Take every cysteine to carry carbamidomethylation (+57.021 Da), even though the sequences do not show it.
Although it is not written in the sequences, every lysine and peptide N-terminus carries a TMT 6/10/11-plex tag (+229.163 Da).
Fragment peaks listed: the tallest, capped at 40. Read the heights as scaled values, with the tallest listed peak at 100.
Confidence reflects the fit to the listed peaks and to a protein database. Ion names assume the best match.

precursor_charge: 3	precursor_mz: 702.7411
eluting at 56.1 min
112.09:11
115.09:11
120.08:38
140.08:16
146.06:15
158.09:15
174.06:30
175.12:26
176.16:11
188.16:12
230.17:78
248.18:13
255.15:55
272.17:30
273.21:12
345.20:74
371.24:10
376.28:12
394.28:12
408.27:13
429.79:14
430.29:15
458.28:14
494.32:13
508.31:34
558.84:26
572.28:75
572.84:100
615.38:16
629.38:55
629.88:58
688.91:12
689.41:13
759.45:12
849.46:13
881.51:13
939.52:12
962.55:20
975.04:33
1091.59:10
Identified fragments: 175.12 y1 +R; 272.17 y2 +P; 371.24 y3 +V; 849.46 y6 +FLW(diox); 962.55 y7 +L; 1091.59 y8 +E; 881.51 y12^2+; 345.20 b1 +D; 458.28 b2 +I; 408.27 b3^2+ +K; 508.31 b5^2+ +AE; 572.84 b6^2+ +E; 629.38 b7^2+ +L; 759.45 b9^2+ +FL; 158.09 y1-NH3; 255.15 y2-NH3; 572.28 y4-NH3; 430.29 a2; 112.09 immonium R-NH3; 120.08 immonium F; 230.17 whole tag; 629.88 b7^2+ 13C
Match: DIKAEELFLW(diox)VPR, 90%
Monoisotopic mass: 2105.1927 Da
Mass error: +4.2 ppm
Bond coverage: 10 of 12
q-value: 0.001
Taxon: Mus musculus

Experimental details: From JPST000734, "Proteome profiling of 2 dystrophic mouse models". The sample under study is from Mus musculus. Sample conditions: strain: C57BL/6 background; material: tibialis anterior muscle; health: mixed: healthy and Duchenne muscular dystrophy models; time: 80 weeks of age; multiplexed genotypes: wild type, mdx, mdx52 (3 mice each); fraction: IEF fraction 59. The proteins had been digested by trypsin. Instrument: Q Exactive (fragmentation by HCD).